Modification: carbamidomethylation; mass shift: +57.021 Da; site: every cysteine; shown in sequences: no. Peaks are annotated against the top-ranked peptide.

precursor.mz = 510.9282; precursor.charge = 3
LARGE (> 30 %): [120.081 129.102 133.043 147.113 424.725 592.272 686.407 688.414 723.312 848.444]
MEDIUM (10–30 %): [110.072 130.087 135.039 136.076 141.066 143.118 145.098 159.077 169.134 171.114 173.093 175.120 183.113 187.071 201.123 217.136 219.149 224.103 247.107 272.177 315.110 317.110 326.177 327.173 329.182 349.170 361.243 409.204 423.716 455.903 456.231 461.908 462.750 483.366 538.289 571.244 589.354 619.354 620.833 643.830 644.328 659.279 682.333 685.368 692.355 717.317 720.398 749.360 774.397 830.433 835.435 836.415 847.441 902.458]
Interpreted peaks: 147.113 [y1], 349.170 [y3], 423.716 [y8 2+], 643.830 [y11 2+], 692.355 [y12 2+], 461.908 [y12 3+], 129.102 [y1-H2O], 130.087 [y1-NH3], 217.136 [a2], 538.289 [internal PFRH], 110.072 [H immonium], 120.081 [F immonium], 644.328 [y11 2+ 13C]
Best candidate: FPFRHPTEGISDK (0.99)
Mods: none
Elemental formula: C70H103N19O20
Bonds covered: 5 of 12
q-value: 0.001
Observed mass: 1529.763 Da
Order not fixed by the main ion series: F3-H5, P6-I10, S11-D12

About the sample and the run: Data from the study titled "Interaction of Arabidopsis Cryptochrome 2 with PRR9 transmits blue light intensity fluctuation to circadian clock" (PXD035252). The sample was sourced from Arabidopsis thaliana. Conditions of this sample: genotype: PRR9:PRR9-GFP transgenic; material: seedlings; treatment: blue light 40 µmol m-2 s-1; time: 5 h blue light from ZT0 (ZT5); medium: MS medium with 3% sucrose; extract: GFP-Trap immunoprecipitation of PRR9-GFP, on-bead trypsin digest. Enzyme used for proteolysis: trypsin. Precursors were fragmented using HCD; instrument: Orbitrap Fusion Lumos.